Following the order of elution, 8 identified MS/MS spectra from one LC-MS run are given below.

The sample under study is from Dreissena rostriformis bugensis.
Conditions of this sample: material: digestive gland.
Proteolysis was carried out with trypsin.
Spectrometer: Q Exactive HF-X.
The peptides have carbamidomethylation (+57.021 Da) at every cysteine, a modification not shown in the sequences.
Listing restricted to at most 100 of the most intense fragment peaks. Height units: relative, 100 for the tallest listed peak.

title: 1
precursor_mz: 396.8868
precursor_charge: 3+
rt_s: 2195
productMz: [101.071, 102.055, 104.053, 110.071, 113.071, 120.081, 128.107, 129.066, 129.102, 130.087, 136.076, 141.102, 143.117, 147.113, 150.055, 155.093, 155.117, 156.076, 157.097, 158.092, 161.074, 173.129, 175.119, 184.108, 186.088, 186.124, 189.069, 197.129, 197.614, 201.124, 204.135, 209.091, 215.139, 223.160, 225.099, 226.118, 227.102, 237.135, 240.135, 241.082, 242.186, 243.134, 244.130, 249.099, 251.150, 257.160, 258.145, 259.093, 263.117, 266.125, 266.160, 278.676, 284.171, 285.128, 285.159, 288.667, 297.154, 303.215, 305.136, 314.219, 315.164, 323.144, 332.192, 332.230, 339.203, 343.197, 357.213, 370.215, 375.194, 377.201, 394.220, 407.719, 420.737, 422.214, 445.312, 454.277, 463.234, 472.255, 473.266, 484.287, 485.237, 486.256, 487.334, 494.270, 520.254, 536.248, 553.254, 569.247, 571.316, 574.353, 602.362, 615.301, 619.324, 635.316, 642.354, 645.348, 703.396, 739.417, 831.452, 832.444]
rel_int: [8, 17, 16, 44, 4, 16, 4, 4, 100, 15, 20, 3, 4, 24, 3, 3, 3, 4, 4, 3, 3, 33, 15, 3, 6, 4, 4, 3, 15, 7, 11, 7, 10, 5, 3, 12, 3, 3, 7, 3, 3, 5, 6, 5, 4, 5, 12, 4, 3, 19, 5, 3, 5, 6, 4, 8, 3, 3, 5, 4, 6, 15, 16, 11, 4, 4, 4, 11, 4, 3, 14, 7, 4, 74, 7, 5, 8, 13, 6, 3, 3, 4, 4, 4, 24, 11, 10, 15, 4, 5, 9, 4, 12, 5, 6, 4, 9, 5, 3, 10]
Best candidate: DKIEEEIKGK
Confidence in the match: 99%
Theoretical neutral mass: 1187.6398 Da
Explained peaks: 147.113 [y1] | 204.135 [y2] | 332.230 [y3] | 445.312 [y4] | 223.160 [y4²⁺] | 574.353 [y5] | 703.396 [y6] | 832.444 [y7] | 473.266 [y8²⁺] | 244.130 [b2] | 357.213 [b3] | 486.256 [b4] | 615.301 [b5] | 129.102 [y1-H2O] | 130.087 [y1-NH3] | 186.124 [y2-H2O] | 314.219 [y3-H2O] | 278.676 [y5-H2O²⁺] | 343.197 [y6-H2O²⁺] | 407.719 [y7-H2O²⁺] | 226.118 [b2-H2O] | 227.102 [b2-NH3] | 339.203 [b3-H2O] | 102.055 [imm(E)]

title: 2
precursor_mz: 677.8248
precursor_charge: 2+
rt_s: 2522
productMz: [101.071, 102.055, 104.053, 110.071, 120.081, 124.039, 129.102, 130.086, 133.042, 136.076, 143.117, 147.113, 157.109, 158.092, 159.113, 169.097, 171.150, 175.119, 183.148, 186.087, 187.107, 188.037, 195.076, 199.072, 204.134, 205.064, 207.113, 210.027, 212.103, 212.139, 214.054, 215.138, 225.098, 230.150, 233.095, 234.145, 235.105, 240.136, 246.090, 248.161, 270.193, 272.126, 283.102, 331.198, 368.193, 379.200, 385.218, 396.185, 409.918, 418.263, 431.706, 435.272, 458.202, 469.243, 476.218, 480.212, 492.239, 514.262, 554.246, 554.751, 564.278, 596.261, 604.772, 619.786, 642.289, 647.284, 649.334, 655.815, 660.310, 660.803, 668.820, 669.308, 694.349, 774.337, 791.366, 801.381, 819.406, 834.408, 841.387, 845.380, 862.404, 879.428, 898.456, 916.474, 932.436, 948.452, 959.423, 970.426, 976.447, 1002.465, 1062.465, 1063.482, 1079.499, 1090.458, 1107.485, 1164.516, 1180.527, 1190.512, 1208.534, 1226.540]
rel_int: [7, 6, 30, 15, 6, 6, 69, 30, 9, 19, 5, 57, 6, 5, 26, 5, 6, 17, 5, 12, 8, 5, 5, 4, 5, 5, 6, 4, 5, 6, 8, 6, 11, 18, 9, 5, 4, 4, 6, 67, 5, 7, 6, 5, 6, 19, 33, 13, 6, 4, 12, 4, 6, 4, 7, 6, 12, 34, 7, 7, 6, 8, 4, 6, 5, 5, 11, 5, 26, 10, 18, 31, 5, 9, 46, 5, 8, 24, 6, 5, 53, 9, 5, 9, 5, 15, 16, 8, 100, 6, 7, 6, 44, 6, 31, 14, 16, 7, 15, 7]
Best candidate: RIDEYNANMTK
Confidence in the match: 99%
Theoretical neutral mass: 1353.6347 Da
Explained peaks: 147.113 [y1] | 248.161 [y2] | 379.200 [y3] | 564.278 [y5] | 841.387 [y7] | 970.426 [y8] | 270.193 [b2] | 385.218 [b3] | 514.262 [b4] | 791.366 [b6] | 396.185 [b6²⁺] | 862.404 [b7] | 431.706 [b7²⁺] | 976.447 [b8] | 1107.485 [b9] | 554.246 [b9²⁺] | 1208.534 [b10] | 604.772 [b10²⁺] | 129.102 [y1-H2O] | 130.086 [y1-NH3] | 230.150 [y2-H2O] | 476.218 [y4-NH3] | 1180.527 [y10-H2O] | 368.193 [b3-NH3] | 774.337 [b6-NH3] | 845.380 [b7-NH3] | 959.423 [b8-NH3] | 480.212 [b8-NH3²⁺] | 1090.458 [b9-NH3] | 1190.512 [b10-H2O] | 596.261 [b10-NH3²⁺] | 834.408 [a7] | 948.452 [a8] | 1079.499 [a9] | 668.820 [precursor-H2O²⁺] | 669.308 [precursor-NH3²⁺] | 158.092 [int. NA-CO] | 186.087 [int. NA] | 233.095 [int. MT] | 246.090 [int. NM] | 102.055 [imm(E)] | 104.053 [imm(M)] | 136.076 [imm(Y)] | 554.751 [b9²⁺ iso1]

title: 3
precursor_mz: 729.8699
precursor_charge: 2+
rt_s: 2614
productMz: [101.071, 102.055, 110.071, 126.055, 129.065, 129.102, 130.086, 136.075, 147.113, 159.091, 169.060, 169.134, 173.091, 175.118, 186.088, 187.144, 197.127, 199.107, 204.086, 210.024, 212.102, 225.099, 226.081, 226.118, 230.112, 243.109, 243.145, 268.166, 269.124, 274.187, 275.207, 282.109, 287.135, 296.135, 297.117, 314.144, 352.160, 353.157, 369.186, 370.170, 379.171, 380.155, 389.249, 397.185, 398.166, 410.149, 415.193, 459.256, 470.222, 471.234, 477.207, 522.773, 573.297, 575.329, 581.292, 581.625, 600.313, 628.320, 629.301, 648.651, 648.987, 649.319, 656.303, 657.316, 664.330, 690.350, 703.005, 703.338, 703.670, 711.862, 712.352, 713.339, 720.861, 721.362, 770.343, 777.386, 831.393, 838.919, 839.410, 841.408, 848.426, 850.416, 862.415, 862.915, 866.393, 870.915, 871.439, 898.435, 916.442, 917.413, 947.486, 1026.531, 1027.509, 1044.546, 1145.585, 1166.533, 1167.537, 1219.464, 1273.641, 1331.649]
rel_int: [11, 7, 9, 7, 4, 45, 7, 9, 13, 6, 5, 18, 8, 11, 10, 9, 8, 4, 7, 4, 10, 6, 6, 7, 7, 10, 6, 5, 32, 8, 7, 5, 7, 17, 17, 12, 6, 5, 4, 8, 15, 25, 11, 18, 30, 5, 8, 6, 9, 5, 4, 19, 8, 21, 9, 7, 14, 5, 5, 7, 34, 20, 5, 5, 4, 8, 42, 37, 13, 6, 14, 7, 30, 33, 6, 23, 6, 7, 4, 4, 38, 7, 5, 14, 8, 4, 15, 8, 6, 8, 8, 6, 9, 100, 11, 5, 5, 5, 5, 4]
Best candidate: QGGATPVASDWNKK
Confidence in the match: 99%
Theoretical neutral mass: 1457.7263 Da
Explained peaks: 147.113 [y1] | 275.207 [y2] | 389.249 [y3] | 575.329 [y4] | 690.350 [y5] | 777.386 [y6] | 848.426 [y7] | 947.486 [y8] | 1044.546 [y9] | 522.773 [y9²⁺] | 1145.585 [y10] | 573.297 [y10²⁺] | 1273.641 [y12] | 186.088 [b2] | 243.109 [b3] | 314.144 [b4] | 415.193 [b5] | 129.102 [y1-H2O] | 130.086 [y1-NH3] | 831.393 [y7-NH3] | 1026.531 [y9-H2O] | 1027.509 [y9-NH3] | 600.313 [y11-NH3²⁺] | 628.320 [y12-H2O²⁺] | 657.316 [y13-NH3²⁺] | 169.060 [b2-NH3] | 225.099 [b3-H2O] | 226.081 [b3-NH3] | 296.135 [b4-H2O] | 297.117 [b4-NH3] | 397.185 [b5-H2O] | 398.166 [b5-NH3] | 664.330 [b8-H2O] | 866.393 [b10-H2O] | 1166.533 [b12-H2O] | 101.071 [a1] | 720.861 [precursor-H2O²⁺] | 721.362 [precursor-NH3²⁺] | 129.065 [int. GA] | 169.134 [int. PV-CO] | 173.091 [int. AT] | 197.127 [int. PV] | 199.107 [int. TP] | 212.102 [int. GAT-H2O] | 230.112 [int. GAT] | 243.145 [int. NK] | 268.166 [int. PVA] | 287.135 [int. GGAT] | 470.222 [int. PVASD] | 656.303 [int. PVASDW] | 159.091 [imm(W)] | 1167.537 [b12-H2O iso1]

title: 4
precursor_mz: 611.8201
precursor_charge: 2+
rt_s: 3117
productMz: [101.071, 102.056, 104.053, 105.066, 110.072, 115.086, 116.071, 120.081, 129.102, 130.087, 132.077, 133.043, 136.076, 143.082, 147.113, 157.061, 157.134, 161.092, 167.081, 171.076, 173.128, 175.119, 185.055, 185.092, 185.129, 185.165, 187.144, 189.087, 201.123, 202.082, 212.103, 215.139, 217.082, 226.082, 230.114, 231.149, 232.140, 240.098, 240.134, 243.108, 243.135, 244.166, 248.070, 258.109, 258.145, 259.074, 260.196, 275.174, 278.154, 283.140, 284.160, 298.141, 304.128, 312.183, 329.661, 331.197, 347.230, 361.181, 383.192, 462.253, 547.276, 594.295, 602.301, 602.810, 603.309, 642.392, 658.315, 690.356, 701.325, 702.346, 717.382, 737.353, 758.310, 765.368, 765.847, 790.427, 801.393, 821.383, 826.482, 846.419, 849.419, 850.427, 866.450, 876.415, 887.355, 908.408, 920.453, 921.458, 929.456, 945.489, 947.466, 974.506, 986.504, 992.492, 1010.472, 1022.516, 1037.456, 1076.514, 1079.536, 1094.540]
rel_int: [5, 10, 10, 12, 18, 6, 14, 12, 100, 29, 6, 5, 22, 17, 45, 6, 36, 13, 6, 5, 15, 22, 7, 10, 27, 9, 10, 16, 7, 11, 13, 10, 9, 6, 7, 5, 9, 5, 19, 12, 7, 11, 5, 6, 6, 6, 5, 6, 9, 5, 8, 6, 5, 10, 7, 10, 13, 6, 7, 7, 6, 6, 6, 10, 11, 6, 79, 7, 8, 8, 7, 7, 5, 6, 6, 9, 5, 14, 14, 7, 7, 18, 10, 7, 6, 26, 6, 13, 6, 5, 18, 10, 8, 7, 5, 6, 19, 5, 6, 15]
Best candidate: KFEQEVDSLK
Confidence in the match: 99%
Theoretical neutral mass: 1221.6241 Da
Explained peaks: 147.113 [y1] | 260.196 [y2] | 347.230 [y3] | 462.253 [y4] | 690.356 [y6] | 947.466 [y8] | 1094.540 [y9] | 876.415 [b7] | 1076.514 [b9] | 129.102 [y1-H2O] | 130.087 [y1-NH3] | 801.393 [y7-NH3] | 929.456 [y8-H2O] | 602.810 [precursor-H2O²⁺] | 603.309 [precursor-NH3²⁺] | 101.071 [imm(Q)] | 102.056 [imm(E)] | 120.081 [imm(F)]

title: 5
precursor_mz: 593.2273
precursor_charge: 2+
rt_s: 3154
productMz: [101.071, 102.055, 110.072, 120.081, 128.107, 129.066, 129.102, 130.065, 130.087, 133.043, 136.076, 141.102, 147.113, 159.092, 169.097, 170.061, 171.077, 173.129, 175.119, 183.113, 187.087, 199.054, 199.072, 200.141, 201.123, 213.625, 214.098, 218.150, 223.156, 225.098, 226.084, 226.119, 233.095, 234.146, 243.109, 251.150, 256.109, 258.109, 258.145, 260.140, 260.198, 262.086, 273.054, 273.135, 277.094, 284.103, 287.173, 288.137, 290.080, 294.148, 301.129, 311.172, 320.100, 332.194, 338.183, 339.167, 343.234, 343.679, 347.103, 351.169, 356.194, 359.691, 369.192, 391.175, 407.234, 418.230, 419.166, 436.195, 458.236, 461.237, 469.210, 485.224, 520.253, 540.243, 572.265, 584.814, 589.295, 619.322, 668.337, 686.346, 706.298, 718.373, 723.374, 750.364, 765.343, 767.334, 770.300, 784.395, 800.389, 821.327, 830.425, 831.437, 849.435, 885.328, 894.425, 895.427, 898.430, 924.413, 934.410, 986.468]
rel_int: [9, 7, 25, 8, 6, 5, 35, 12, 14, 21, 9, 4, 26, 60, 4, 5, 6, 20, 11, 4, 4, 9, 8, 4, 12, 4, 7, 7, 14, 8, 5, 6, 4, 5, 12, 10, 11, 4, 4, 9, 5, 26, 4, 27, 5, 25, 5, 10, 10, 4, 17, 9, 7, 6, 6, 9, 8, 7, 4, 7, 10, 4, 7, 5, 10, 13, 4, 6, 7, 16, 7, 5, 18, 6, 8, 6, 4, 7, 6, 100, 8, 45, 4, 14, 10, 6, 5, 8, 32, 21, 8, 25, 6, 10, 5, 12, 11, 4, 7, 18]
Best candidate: NWDCMQGM[Oxidation]K
Confidence in the match: 90%
Other candidates: NWDCM[Oxidation]QGMK 5%
The doubt is over which residue is modified.
Theoretical neutral mass: 1184.4413 Da
Explained peaks, taking the likeliest candidate: 147.113 [y1] | 294.148 [y2] | 351.169 [y3] | 770.300 [y6] | 885.328 [y7] | 301.129 [b2] | 129.102 [y1-H2O] | 130.087 [y1-NH3] | 287.173 [y3-CH4SO] | 706.298 [y6-CH4SO] | 821.327 [y7-CH4SO] | 284.103 [b2-NH3] | 273.135 [a2] | 101.071 [imm(Q)] | 133.043 [imm(C(cam))] | 159.092 [imm(W)]

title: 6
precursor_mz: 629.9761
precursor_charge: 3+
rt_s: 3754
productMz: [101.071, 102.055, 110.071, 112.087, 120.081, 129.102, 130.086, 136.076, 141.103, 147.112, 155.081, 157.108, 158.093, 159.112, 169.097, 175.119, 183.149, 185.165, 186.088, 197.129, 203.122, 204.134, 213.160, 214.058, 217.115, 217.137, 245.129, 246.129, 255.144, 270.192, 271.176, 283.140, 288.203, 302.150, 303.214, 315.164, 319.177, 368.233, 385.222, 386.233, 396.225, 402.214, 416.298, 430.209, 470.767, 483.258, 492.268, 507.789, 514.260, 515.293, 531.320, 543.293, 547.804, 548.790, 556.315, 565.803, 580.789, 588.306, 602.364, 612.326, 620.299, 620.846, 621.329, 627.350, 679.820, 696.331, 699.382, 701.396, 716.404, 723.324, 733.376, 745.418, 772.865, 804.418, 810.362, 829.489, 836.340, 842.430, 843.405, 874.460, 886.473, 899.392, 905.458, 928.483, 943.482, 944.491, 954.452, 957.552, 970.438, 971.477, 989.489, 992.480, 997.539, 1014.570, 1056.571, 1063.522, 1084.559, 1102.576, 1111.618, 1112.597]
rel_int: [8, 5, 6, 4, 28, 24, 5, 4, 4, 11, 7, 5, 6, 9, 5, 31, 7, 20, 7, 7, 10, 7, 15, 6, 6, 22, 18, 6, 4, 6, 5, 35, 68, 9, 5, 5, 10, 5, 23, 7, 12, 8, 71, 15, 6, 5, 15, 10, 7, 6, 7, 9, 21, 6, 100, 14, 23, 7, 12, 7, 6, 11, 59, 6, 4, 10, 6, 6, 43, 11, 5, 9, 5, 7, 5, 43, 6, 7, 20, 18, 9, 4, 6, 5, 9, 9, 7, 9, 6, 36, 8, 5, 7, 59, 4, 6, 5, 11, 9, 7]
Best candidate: IVMVSGGDSHTAALSEEGK
Confidence in the match: 90%
Theoretical neutral mass: 1886.9044 Da
Explained peaks: 147.112 [y1] | 204.134 [y2] | 733.376 [y7] | 804.418 [y8] | 905.458 [y9] | 679.820 [y14²⁺] | 723.324 [y15²⁺] | 772.865 [y16²⁺] | 213.160 [b2] | 129.102 [y1-H2O] | 130.086 [y1-NH3] | 315.164 [y3-H2O] | 185.165 [a2] | 102.055 [imm(E)] | 110.071 [imm(H)]
Apparently also in the isolation window: FPGQLNADLRK, charge 2, m/z 629.85; its peaks: 245.129 [b2] | 302.150 [b3] | 303.214 [y2] | 416.298 [y3] | 430.209 [b4] | 543.293 [b5] | 602.364 [y5] | 716.404 [y6] | 829.489 [y7] | 843.405 [b8] | 957.552 [y8] | 1014.570 [y9] | 1111.618 [y10]

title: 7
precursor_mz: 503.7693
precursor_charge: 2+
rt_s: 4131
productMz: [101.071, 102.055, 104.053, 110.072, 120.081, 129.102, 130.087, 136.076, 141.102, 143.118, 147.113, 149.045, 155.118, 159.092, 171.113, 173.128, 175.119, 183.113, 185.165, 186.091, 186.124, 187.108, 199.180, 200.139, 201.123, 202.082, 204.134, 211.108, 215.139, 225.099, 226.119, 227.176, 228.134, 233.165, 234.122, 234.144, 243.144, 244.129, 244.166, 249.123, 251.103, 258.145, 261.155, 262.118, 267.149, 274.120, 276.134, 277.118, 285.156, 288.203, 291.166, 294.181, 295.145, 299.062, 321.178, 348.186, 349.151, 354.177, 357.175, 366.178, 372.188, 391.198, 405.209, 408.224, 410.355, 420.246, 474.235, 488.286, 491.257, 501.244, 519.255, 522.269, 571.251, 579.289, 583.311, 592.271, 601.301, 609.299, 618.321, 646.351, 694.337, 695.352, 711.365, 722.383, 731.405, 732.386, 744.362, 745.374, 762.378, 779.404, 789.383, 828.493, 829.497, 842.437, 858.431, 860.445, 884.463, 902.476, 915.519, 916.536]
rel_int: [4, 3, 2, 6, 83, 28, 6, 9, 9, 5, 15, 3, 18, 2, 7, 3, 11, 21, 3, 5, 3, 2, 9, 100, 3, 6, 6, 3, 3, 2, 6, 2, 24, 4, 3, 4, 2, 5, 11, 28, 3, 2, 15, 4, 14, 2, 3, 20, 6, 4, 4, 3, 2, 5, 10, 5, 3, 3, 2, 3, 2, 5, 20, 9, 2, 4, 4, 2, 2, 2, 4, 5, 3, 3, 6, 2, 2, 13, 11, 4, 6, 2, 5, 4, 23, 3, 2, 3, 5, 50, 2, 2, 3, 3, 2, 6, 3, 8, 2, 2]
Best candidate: NIGLSNFNK
Confidence in the match: 99%
Theoretical neutral mass: 1005.5243 Da
Explained peaks: 147.113 [y1] | 261.155 [y2] | 408.224 [y3] | 522.269 [y4] | 609.299 [y5] | 722.383 [y6] | 779.404 [y7] | 228.134 [b2] | 285.156 [b3] | 129.102 [y1-H2O] | 130.087 [y1-NH3] | 243.144 [y2-H2O] | 244.129 [y2-NH3] | 391.198 [y3-NH3] | 592.271 [y5-NH3] | 762.378 [y7-NH3] | 211.108 [b2-NH3] | 200.139 [a2] | 143.118 [int. IG-CO] | 171.113 [int. IG] | 173.128 [int. LS-CO] | 183.113 [int. LS-H2O] | 201.123 [int. LS] | 202.082 [int. SN] | 234.122 [int. NF-CO] | 258.145 [int. GLS] | 262.118 [int. NF] | 349.151 [int. SNF] | 372.188 [int. GLSN] | 120.081 [imm(F)]

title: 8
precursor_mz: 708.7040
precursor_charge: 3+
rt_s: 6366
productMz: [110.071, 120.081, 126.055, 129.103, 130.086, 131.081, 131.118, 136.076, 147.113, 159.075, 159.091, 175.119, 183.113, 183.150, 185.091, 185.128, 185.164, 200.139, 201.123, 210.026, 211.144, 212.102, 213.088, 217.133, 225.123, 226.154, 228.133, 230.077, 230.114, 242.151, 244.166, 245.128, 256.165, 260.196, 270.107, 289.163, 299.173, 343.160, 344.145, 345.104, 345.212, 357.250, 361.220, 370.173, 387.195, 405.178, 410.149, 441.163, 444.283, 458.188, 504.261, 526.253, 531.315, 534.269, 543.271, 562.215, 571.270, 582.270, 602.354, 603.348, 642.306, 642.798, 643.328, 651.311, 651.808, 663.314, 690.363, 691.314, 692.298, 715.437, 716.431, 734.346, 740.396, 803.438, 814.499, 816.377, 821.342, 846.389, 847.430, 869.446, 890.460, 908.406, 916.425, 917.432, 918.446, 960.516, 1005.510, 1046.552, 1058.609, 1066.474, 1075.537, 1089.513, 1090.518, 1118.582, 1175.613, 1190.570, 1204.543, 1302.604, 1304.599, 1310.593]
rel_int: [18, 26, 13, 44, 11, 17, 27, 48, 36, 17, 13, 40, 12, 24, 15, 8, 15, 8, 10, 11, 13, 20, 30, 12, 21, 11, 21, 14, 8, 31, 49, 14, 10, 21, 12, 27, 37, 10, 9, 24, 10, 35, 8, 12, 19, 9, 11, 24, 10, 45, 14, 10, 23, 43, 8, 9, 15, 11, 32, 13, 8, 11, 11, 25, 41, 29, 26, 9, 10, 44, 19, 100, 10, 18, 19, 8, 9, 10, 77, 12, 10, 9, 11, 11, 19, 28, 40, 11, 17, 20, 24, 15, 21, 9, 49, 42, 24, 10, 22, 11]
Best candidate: ASALDVHENEPFVLASSPLK
Confidence in the match: 99%
Theoretical neutral mass: 2123.0899 Da
Explained peaks: 147.113 [y1] | 260.196 [y2] | 357.250 [y3] | 444.283 [y4] | 531.315 [y5] | 602.354 [y6] | 715.437 [y7] | 814.499 [y8] | 1058.609 [y10] | 159.075 [b2] | 230.114 [b3] | 1066.474 [b10] | 582.270 [b11²⁺] | 1310.593 [b12] | 129.103 [y1-H2O] | 130.086 [y1-NH3] | 212.102 [b3-H2O] | 131.081 [a2] | 110.071 [imm(H)] | 120.081 [imm(F)]